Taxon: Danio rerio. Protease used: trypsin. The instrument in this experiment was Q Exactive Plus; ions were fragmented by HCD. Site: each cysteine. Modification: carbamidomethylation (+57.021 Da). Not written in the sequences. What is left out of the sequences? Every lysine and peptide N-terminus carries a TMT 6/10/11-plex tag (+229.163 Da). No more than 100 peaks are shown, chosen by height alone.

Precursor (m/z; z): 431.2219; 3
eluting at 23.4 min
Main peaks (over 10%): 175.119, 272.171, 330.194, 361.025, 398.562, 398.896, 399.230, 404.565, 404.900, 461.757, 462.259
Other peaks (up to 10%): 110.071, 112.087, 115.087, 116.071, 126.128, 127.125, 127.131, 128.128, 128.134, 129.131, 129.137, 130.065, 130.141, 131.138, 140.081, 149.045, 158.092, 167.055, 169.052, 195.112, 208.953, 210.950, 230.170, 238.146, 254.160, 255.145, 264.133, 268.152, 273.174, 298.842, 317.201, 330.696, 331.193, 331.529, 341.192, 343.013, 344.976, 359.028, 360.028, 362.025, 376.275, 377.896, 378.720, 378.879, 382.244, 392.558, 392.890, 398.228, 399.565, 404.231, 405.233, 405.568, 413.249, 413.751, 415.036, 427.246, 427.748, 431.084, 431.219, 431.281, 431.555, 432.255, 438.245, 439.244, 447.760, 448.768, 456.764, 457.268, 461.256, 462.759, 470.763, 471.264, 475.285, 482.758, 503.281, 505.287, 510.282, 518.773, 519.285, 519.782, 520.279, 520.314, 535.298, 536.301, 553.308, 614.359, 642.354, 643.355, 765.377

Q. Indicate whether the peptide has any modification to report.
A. Yes. Mods: phosphorylation on S6.

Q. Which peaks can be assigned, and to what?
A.
175.119,y1 +R
272.171,y2 +P
317.201,b1 +S
503.281,b2 +W
330.194,b3²⁺ +R
378.720,b4²⁺ +P
427.246,b5²⁺ +P
158.092,y1-NH3
254.160,y2-H2O
255.145,y2-NH3
341.192,y3-H3PO4
438.245,y4-H3PO4
535.298,y5-H3PO4
268.152,y5-H3PO4²⁺
642.354,b3-NH3
461.757,b6-H3PO4²⁺
510.282,b7-H3PO4²⁺
475.285,a2
398.562,precursor-H3PO4³⁺
431.219,precursor³⁺
195.112,int. PP
112.087,imm(R-NH3)
230.170,whole tag
126.128,reporter ion
127.125,reporter ion
127.131,reporter ion
128.128,reporter ion
128.134,reporter ion
129.131,reporter ion
129.137,reporter ion
130.141,reporter ion
131.138,reporter ion
273.174,y2 isotope
330.696,b3²⁺ isotope
398.896,precursor-H3PO4³⁺ isotope
399.230,precursor-H3PO4³⁺ 2nd isotope
399.565,precursor-H3PO4³⁺ 3rd isotope
427.748,b5²⁺ isotope
431.555,precursor³⁺ isotope
439.244,y4-H3PO4 isotope
462.259,b6-H3PO4²⁺ isotope
462.759,b6-H3PO4²⁺ 2nd isotope
536.301,y5-H3PO4 isotope
643.355,b3-NH3 isotope

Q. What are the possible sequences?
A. {"SWRPPS[Phospho]PR": "near certain"}

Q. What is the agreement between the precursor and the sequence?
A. Theory gives m/z 431.2218; the error is then +0.1 ppm.

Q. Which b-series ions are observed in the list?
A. b1, b2, b3, b4 and b5.

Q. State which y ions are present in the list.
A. y1 and y2.